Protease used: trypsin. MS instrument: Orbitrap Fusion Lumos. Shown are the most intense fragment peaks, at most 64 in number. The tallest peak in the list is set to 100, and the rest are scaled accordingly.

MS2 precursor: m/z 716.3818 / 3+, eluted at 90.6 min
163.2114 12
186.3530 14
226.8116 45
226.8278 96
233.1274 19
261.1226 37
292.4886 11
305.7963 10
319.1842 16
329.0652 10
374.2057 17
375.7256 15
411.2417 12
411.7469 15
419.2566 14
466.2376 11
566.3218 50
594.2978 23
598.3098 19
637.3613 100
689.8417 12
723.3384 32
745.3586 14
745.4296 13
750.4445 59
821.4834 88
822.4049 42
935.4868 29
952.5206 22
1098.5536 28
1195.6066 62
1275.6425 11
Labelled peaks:
233.1274	PY-CO internal
261.1226	PY internal
374.2057	PYL internal
419.2566	b1
466.2376	y4
566.3218	b2
594.2978	y5
598.3098	y10++
637.3613	b3
723.3384	y6
750.4445	b4
821.4834	b5
822.4049	y7
935.4868	y8
952.5206	b6
1098.5536	y9
1195.6066	y10
Candidate sequences:
  (+304.21)-NFALAMPYLVEQGFSR	almost certain
Mods: a TMTpro tag on the N-terminus
Elemental formula: C93[13C]7H152N22[15N]2O26S
Backbone bonds with an ion: 12 of 15
Neutral mass: 2146.124 Da